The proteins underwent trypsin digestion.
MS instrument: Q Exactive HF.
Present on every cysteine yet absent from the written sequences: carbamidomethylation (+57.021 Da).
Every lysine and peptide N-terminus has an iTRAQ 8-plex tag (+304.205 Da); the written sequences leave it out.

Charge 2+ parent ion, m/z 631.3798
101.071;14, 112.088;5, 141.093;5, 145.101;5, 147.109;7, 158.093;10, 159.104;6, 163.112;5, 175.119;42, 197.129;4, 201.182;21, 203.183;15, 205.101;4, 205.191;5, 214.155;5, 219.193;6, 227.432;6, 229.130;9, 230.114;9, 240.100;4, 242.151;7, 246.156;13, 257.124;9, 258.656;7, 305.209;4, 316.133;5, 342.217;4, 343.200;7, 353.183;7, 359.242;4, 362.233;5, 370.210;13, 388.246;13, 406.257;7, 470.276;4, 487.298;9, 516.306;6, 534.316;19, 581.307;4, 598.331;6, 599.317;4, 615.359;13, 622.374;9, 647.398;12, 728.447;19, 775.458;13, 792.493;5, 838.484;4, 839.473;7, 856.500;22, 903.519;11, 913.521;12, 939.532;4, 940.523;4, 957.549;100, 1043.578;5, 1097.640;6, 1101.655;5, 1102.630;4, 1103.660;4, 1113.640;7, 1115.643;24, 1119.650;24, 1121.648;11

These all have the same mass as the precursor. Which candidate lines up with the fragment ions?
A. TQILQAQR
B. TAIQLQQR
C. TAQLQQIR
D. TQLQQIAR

Selected: D, TQLQQIAR.

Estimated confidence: 99%
Peaks accounted for: y1 at 175.12 | y2 at 246.16 | y3 at 359.24 | y4 at 487.30 | y5 at 615.36 | y6 at 728.45 | y7 at 856.50 | b1 at 406.26 | b2 at 534.32 | b3 at 647.40 | b4 at 775.46 | b5 at 903.52 | y1-NH3 at 158.09 | y2-NH3 at 229.13 | y3-NH3 at 342.22 | y4-NH3 at 470.28 | y5-NH3 at 598.33 | y7-NH3 at 839.47 | b2-H2O at 516.31 | p-H2O++ at 622.37 | int(QLQ) at 370.21 | immonium Q at 101.07 | immonium R-NH3 at 112.09